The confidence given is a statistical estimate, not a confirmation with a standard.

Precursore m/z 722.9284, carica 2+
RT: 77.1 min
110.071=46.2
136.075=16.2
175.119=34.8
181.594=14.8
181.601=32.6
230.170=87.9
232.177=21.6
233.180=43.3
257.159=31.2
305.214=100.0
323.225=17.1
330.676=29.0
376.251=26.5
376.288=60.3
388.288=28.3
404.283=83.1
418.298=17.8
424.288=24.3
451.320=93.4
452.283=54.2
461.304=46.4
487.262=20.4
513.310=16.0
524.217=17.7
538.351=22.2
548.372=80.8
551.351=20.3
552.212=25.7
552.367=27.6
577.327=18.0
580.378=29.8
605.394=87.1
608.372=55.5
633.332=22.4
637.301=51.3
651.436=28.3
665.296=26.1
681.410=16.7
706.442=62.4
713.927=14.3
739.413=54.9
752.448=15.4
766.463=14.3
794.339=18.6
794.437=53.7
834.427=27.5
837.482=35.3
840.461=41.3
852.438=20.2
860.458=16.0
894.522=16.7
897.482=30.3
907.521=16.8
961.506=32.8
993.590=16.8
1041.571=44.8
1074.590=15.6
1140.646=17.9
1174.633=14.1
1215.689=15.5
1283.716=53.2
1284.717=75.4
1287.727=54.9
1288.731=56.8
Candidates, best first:
- (+304.21)-VGFMTGPK(+304.21) | 99%
PTMs: a TMTpro tag on the N-terminus and a TMTpro tag on K8
Formula: C54[13C]14H111N11[15N]4O16S
Monoisotopic mass: 1443.8405 Da
Precursor mass error: +1.2 ppm
Intensity explained: 40%
Bond coverage: 7 of 7
Observed mass: 1443.842 Da
Stretches of unproven order: none
Annotation:
- 305.21: intact tag
- 376.29: a1
- 404.28: b1
- 451.32: y1
- 461.30: b2
- 548.37: y2
- 580.38: a3
- 605.39: y3
- 608.37: b3
- 706.44: y4
- 713.93: precursor-18^2+
- 739.41: b4
- 837.48: y5
- 840.46: b5
- 897.48: b6
- 1041.57: y7

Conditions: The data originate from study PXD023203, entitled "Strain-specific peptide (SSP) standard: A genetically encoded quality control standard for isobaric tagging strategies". Species of origin: Mus musculus. Recorded for this sample: material: liver; mixed channels: liver from 8 mouse strains (129S1/SvImJ, A/J, C57BL/6J, CAST/EiJ, NOD/ShiLtJ, NZO/HlLtJ, PWK/PhJ, WSB/EiJ). Enzyme: trypsin. Instrument = Orbitrap Eclipse; fragmentation = HCD.